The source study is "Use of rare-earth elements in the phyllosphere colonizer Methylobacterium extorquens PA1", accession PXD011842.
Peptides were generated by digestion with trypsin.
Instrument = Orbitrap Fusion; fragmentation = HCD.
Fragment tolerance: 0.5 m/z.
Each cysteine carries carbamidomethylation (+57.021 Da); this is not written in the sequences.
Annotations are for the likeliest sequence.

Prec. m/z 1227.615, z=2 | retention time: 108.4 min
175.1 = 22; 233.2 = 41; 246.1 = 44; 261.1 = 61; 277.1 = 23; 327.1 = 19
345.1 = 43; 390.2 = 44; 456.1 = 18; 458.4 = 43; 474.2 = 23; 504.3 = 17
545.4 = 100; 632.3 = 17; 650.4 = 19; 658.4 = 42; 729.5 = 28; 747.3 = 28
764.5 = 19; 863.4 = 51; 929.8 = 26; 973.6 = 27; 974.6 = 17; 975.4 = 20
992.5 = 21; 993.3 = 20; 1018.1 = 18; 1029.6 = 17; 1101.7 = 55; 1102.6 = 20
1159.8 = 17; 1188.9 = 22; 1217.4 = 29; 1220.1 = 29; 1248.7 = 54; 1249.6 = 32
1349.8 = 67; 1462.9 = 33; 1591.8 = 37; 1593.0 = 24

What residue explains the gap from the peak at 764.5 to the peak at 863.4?
Gap: 98.9 | Match: valine (V) | Residue mass: 99.1

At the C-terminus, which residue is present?
R (arginine).

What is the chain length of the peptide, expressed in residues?
21 amino acid residues.

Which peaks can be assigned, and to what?
175.1 (y1 +R) | 246.1 (y2 +A) | 345.1 (y3 +V) | 458.4 (y4 +L) | 545.4 (y5 +S) | 658.4 (y6 +L) | 729.5 (y7 +A) | 973.6 (y9 +DE) | 1101.7 (y10 +Q) | 1248.7 (y11 +F) | 1349.8 (y12 +T) | 1462.9 (y13 +L) | 1591.8 (y14 +E) | 261.1 (b2 +LF) | 390.2 (b3 +E) | 650.4 (b5 +ME) | 764.5 (b6 +N) | 863.4 (b7 +V) | 992.5 (b8 +E) | 504.3 (b4-NH3) | 632.3 (b5-H2O) | 747.3 (b6-NH3) | 975.4 (b8-NH3) | 233.2 (a2) | 974.6 (y9 isotope) | 1102.6 (y10 isotope) | 1249.6 (y11 isotope) | 1593.0 (y14 isotope)

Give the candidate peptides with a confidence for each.
LFEMENVELTFQDEALSLVAR
Confidence in the match: 99%